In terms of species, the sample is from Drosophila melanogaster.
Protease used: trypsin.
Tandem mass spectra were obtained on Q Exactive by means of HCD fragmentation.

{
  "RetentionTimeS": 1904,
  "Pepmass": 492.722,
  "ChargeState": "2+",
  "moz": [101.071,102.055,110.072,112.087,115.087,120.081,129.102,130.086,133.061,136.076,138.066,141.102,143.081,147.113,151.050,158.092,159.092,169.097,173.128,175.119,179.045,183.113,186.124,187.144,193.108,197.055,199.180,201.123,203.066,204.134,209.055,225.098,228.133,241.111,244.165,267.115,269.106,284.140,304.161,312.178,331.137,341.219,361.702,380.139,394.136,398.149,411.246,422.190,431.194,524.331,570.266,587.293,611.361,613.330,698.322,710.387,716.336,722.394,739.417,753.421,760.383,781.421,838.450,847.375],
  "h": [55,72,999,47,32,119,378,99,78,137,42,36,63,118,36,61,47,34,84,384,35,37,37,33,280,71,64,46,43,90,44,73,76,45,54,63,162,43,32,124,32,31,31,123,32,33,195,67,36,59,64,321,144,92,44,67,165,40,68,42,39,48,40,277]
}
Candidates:
* HMEPWER (firm, 99%)
Molecular formula: C43H61N13O12S | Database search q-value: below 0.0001 | Neutral mass: 983.429 Da | Order not fixed by the main ion series: P4-W5
Fragment ions: 102.055 (Imm-E); 110.072 (Imm-H); 112.087 (Imm-R-NH3); 158.092 (y(1)-NH3); 159.092 (Imm-W); 175.119 (y(1)); 241.111 (a(2)); 269.106 (b(2)); 284.140 (PW internal); 304.161 (y(2)); 380.139 (b(3)-H2O); 398.149 (b(3)); 570.266 (y(4)-NH3); 587.293 (y(4)); 698.322 (y(5)-H2O); 716.336 (y(5)); 847.375 (y(6))